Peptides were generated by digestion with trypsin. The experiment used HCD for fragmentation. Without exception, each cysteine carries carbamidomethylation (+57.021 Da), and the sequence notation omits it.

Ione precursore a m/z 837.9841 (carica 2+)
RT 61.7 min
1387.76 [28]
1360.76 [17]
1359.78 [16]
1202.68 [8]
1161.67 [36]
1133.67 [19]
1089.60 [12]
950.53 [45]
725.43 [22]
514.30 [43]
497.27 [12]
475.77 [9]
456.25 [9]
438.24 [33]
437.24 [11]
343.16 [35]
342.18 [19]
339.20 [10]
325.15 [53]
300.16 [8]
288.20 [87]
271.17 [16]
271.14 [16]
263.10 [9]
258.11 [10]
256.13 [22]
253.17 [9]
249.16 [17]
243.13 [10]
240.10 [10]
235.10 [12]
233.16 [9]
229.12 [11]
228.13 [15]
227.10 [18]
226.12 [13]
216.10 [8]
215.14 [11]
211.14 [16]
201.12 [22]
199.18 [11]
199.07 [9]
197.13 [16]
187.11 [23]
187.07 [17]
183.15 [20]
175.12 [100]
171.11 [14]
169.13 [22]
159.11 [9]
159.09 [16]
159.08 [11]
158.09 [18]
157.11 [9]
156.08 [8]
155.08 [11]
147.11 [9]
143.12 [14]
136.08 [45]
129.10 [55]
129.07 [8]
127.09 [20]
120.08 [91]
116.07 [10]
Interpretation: (fo)-GGLSLIRPPLEPEIR - very likely, 90%
Theoretical neutral mass: 1673.9465 Da
Precursor mass error: +4.3 ppm
Cleavages seen: 7 of 14
Observed mass: 1673.954 Da
Stretches of unproven order: G1-L3, I6-R7, P8-E11, P12-E13
Identified fragments:
143.12,GL-CO internal
157.11,y1-H2O
158.09,y1-NH3
171.11,GL internal
175.12,y1
183.15,PL-CO internal
201.12,LS internal
211.14,PL internal
215.14,LE-CO internal
227.10,EP internal
228.13,a3
243.13,LE internal
256.13,b3
271.17,y2-NH3
288.20,y2
325.15,b4-H2O
343.16,b4
438.24,b5-H2O
456.25,b5
475.77,y8(2+)
497.27,y4-NH3
514.30,y4
725.43,b7
950.53,y8
1089.60,y9-NH3
1133.67,a11
1161.67,b11
1202.68,y10-NH3
1387.76,b13